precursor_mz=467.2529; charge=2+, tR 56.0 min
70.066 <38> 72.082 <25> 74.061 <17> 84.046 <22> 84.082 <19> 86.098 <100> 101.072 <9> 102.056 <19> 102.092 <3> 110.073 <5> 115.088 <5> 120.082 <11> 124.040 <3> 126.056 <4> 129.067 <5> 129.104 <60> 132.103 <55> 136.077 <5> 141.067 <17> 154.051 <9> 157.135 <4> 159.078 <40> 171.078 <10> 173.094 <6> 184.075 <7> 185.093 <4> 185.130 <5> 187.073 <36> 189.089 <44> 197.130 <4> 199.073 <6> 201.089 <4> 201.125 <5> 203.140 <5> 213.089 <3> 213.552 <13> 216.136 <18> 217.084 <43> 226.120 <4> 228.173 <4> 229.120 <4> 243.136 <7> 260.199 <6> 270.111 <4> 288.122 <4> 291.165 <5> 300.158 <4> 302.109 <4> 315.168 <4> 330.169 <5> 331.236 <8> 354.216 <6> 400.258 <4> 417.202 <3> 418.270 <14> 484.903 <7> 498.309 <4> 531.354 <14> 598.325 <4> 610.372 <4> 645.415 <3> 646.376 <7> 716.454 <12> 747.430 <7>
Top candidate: GETDLSKAL
Probability: 0.99
PTMs: none
Calculated monoisotopic mass: 932.4815 Da
Precursor mass error: +10.5 ppm
Bond coverage: 7 of 8
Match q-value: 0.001
Interpreted peaks:
imm L/I	86.098
y1	132.103
a2	159.078
b2	187.073
imm E-H2O	84.046
imm E	102.056
imm K-NH3	84.082
imm T	74.061
y4	418.270
y5	531.354
y3	331.236
y6	646.376
y7	747.430
y2	203.140
int. TDL	330.169
y2-H2O	185.130
y4-NH3(2+)	201.125
y4-H2O	400.258
b3	288.122
b3-H2O	270.111
int. TDLS	417.202

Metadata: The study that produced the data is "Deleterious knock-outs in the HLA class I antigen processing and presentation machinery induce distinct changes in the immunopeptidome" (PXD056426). Sample from Homo sapiens. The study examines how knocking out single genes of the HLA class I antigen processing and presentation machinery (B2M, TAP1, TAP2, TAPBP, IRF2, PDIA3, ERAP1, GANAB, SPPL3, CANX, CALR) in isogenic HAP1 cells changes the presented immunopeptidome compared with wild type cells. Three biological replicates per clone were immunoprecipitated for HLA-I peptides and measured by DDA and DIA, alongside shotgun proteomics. Sample conditions: strain: HAP1; material: cultured cells; extract: HLA class I immunopeptides (W6/32 immunoprecipitation). A protease was not used on the sample before the peptides were measured. The mass spectrometer used was Q Exactive HF, with HCD as the fragmentation method.